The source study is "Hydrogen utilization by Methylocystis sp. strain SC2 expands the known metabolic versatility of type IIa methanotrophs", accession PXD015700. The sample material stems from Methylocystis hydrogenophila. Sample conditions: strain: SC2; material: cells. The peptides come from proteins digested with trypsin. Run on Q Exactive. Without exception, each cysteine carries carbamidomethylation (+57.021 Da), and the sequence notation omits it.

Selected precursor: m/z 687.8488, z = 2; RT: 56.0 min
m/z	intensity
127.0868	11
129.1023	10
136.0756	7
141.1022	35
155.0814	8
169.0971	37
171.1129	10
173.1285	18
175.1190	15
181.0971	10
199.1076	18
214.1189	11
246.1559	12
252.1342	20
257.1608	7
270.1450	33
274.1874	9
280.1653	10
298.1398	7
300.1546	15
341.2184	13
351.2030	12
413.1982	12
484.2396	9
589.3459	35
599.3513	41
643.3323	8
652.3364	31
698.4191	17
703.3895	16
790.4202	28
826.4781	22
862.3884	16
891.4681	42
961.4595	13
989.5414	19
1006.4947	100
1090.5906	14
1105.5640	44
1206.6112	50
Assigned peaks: 141.10 = a2 | 169.10 = b2 | 171.11 = VA internal | 175.12 = y1 | 181.10 = PT-H2O internal | 199.11 = PT internal | 246.16 = y2 | 252.13 = b3-H2O | 270.15 = b3 | 351.20 = b4-H2O | 484.24 = b5 | 589.35 = y5 | 643.33 = y12-H2O^2 | 652.34 = y12^2 | 703.39 = y6 | 790.42 = y7 | 891.47 = y8 | 1006.49 = y9 | 1105.56 = y10 | 1206.61 = y11
Ranked matches:
  APTVDTSNPFVAR [fairly high]
Formula: C60H95N17O20
Share of listed intensity explained: 67%
Cleavages seen: 10 of 12
Precursor neutral mass: 1373.683 Da
Stretches of unproven order: P9-V11